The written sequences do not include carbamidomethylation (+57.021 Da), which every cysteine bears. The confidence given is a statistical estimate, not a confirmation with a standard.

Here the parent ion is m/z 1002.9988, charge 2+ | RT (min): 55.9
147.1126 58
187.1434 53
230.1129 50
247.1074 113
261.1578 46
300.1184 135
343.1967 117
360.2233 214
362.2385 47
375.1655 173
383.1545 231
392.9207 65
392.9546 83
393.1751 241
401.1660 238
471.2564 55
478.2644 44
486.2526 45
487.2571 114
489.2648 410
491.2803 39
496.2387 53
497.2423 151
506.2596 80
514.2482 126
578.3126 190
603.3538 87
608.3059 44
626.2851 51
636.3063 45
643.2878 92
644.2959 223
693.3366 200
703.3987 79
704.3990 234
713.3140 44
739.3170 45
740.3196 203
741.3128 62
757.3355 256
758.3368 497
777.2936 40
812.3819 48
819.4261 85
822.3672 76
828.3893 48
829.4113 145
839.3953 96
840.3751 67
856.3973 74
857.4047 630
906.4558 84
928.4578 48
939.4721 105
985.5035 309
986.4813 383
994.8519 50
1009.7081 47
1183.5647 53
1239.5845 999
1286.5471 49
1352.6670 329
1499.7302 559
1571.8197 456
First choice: YTQLFIGNEFVDSESKK [near certain]
Modified residues: none | Mass error: -0.5 ppm | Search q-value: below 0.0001 | Observed mass: 2003.983 Da | Order taken from the database: Y1-Q3, G7-E9, F10-V11, S15-K16
Annotation: y1 = 147.1126, b2-H2O = 247.1074, int(TQL) = 343.1967, y3 = 362.2385, b3-H2O = 375.1655, b3 = 393.1751, a4 = 478.2644, y4 = 491.2803, b4 = 506.2596, y5 = 578.3126, b5-NH3 = 636.3063, y6 = 693.3366, y8 = 939.4721, y11 = 1239.5845, y12 = 1352.6670, y13 = 1499.7302

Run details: Organism: Schistosoma mansoni. Sample conditions: material: esophageal fragment of adult worm; time: adult, 45 days after mouse infection. Enzyme: trypsin. The instrument in this experiment was Q Exactive HF.